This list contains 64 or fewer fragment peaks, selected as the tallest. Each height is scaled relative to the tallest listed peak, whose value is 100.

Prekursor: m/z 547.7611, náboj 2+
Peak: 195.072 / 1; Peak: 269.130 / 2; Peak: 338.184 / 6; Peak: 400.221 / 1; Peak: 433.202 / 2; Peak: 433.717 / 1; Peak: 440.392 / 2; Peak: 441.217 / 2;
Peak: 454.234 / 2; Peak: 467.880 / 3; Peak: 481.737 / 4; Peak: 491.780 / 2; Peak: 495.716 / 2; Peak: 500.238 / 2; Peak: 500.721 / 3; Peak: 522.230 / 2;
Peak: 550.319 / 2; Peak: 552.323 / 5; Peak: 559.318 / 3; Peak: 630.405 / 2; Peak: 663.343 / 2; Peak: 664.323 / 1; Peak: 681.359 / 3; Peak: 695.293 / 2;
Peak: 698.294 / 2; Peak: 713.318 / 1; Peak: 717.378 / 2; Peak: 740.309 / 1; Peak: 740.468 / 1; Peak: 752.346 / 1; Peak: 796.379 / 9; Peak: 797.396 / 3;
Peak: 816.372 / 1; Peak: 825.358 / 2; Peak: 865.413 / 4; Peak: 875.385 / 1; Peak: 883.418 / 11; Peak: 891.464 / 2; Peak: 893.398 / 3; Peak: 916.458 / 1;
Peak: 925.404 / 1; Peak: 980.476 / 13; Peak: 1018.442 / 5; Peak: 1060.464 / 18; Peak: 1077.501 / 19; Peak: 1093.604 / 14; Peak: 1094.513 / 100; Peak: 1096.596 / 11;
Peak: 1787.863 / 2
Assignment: NPSDEK(+86.04)YR - 0.90
Elemental formula: C46H71N13O18
Precursor error: +3.3 ppm
Matched intensity: 56%
Cleavages seen: 6 of 7
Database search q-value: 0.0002
Species: Mus musculus
Order taken from the database: Y7-R8
Fragment annotation:
Peak: 195.072 / 1 [unassigned]; Peak: 269.130 / 2 [unassigned]; Peak: 338.184 / 6 [y2+]; Peak: 400.221 / 1 [unassigned]; Peak: 433.202 / 2 [y6-H2O++]; Peak: 433.717 / 1 [unassigned]; Peak: 440.392 / 2 [unassigned]; Peak: 441.217 / 2 [unassigned];
Peak: 454.234 / 2 [unassigned]; Peak: 467.880 / 3 [unassigned]; Peak: 481.737 / 4 [y7-H2O++]; Peak: 491.780 / 2 [unassigned]; Peak: 495.716 / 2 [unassigned]; Peak: 500.238 / 2 [unassigned]; Peak: 500.721 / 3 [unassigned]; Peak: 522.230 / 2 [unassigned];
Peak: 550.319 / 2 [unassigned]; Peak: 552.323 / 5 [y3+]; Peak: 559.318 / 3 [unassigned]; Peak: 630.405 / 2 [unassigned]; Peak: 663.343 / 2 [y4-H2O+]; Peak: 664.323 / 1 [y4-NH3+]; Peak: 681.359 / 3 [y4+]; Peak: 695.293 / 2 [unassigned];
Peak: 698.294 / 2 [unassigned]; Peak: 713.318 / 1 [unassigned]; Peak: 717.378 / 2 [unassigned]; Peak: 740.309 / 1 [b6-NH3+]; Peak: 740.468 / 1 [unassigned]; Peak: 752.346 / 1 [unassigned]; Peak: 796.379 / 9 [y5+]; Peak: 797.396 / 3 [unassigned];
Peak: 816.372 / 1 [unassigned]; Peak: 825.358 / 2 [unassigned]; Peak: 865.413 / 4 [y6-H2O+]; Peak: 875.385 / 1 [unassigned]; Peak: 883.418 / 11 [y6+]; Peak: 891.464 / 2 [unassigned]; Peak: 893.398 / 3 [unassigned]; Peak: 916.458 / 1 [unassigned];
Peak: 925.404 / 1 [unassigned]; Peak: 980.476 / 13 [y7+]; Peak: 1018.442 / 5 [unassigned]; Peak: 1060.464 / 18 [unassigned]; Peak: 1077.501 / 19 [unassigned]; Peak: 1093.604 / 14 [unassigned]; Peak: 1094.513 / 100 [prec+]; Peak: 1096.596 / 11 [unassigned];
Peak: 1787.863 / 2 [unassigned]

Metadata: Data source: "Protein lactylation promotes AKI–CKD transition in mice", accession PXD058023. Species sampled: Mus musculus. Experimental condition: material: kidney. Enzyme used for proteolysis: trypsin. The measurements were made on timsTOF Pro. The software merged each recognised isotope cluster into one peak at charge 1.